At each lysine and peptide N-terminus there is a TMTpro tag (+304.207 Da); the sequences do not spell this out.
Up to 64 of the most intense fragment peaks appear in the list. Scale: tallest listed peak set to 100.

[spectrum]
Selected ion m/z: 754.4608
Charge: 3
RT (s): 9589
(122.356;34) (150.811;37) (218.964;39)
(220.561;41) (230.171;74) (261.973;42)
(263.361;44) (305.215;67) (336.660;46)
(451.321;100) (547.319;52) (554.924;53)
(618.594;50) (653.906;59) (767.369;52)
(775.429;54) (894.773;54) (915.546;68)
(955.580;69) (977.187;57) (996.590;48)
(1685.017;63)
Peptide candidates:
  AGNLDKVVEYLK 0.90
Molecular formula: C85[13C]21H176N18[15N]6O28; Calculated monoisotopic mass: 2260.3613 Da; Explained intensity: 33%; Bond coverage: 4 of 11; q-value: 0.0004; Source protein: Ankyrin-2 (Ank2, Q8C8R3); Organism: Mus musculus; Measured neutral mass: 2260.361 Da
Ion assignments:
ion	m/z
tag ion	305.215
y1	451.321
b3	547.319
b7++	653.906
b5	775.429
y5	955.580

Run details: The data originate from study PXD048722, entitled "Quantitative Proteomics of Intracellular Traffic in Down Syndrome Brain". Sample source (organism): Mus musculus. Cortex synaptic (Triton-insoluble) fraction; urea/thiourea extraction, barocycler trypsin digestion, TMTpro 16plex labelling, high-pH reversed-phase fractionation with concatenation; nanoLC C18 on Orbitrap Eclipse with FAIMS (CV -45/-60/-75), HCD MS2. The sample: strain: Ts65Dn x B6C3F1 offspring; material: cerebral cortex synaptic fraction; extract: Triton-insoluble synaptic fraction. The peptides result from digestion with trypsin.